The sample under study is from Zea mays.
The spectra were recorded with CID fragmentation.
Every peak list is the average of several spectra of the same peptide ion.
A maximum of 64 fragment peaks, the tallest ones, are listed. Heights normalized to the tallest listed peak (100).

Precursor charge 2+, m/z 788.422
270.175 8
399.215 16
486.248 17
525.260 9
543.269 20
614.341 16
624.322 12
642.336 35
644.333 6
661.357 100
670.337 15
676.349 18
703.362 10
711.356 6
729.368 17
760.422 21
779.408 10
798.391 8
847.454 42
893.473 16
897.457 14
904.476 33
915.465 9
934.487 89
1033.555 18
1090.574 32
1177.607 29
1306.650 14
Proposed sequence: GLVESGVSSVPELFR
Probability correct: 99%
Modified residues: none | Chemical formula: C70H114N18O23 | Calculated monoisotopic mass: 1574.8304 Da | Share of listed intensity explained: 87%
What each peak is: 270.175 -> b3, 399.215 -> b4, 486.248 -> b5, 525.260 -> b6-H2O, 543.269 -> b6, 614.341 -> a7, 624.322 -> b7-H2O, 642.336 -> b7, 644.333 -> y5-NH3, 661.357 -> y5, 703.362 -> y13^2, 711.356 -> b8-H2O, 729.368 -> b8, 760.422 -> y6, 779.408 -> p-H2O^2, 798.391 -> b9-H2O, 847.454 -> y7, 897.457 -> b10-H2O, 915.465 -> b10, 934.487 -> y8, 1033.555 -> y9, 1090.574 -> y10, 1177.607 -> y11, 1306.650 -> y12